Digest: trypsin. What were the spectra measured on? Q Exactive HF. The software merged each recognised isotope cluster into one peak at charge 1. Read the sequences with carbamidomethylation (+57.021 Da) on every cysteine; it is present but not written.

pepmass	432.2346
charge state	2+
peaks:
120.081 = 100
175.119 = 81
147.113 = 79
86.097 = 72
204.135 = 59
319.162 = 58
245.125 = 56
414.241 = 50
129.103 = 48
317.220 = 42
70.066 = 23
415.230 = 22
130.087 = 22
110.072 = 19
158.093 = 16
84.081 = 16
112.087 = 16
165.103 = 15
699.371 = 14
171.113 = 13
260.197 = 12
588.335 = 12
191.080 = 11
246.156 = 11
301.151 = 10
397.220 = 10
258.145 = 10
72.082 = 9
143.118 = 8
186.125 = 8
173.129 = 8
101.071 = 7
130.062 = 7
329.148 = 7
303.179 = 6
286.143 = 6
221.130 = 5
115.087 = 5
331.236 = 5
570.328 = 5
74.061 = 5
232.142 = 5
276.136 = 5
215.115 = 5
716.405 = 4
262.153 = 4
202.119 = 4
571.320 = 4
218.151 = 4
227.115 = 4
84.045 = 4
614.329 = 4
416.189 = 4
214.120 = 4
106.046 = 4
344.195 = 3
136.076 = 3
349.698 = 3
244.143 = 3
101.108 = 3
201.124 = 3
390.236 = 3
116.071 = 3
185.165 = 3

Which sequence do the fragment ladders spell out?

The neutral mass of the precursor (m/z 432.2346, 2+) is 862.455 Da.

With water plus a proton (19.018) as the starting point, the y ladder from the C-terminus reads:
y1 147.113: +128.095 = K
y2 260.197: +113.084 = L/I
y3 331.236: +71.039 = A
y5 588.335: +257.099 = maybe A + W, or C(+57.02) + P, or E + Q; order not shown
y6 716.405: +128.070 = Q
Subtracting the last y ion from MH+: 147.06 = F

Combined: FQ<gap 257.099>ALK. These steps give only the mass of each gap. I and L are not distinguished.

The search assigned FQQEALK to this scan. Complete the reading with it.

Gap 257.099 -> QE (257.101)
Its calculated mass is 862.455 Da, and the precursor gives 862.455.

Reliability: almost certain
Matched peaks:
ion	m/z
imm(E-H2O)	84.045
imm(K-NH3)	84.081
imm(L/I)	86.097
imm(Q)	101.071
imm(K)	101.108
imm(F)	120.081
y1-H2O	129.103
y1-NH3	130.087
y1	147.113
y2	260.197
b2	276.136
int QEA	329.148
y3	331.236
y6-H2O++	349.698
y5-H2O	570.328
y5-NH3	571.320
y5	588.335
y6-NH3	699.371
y6	716.405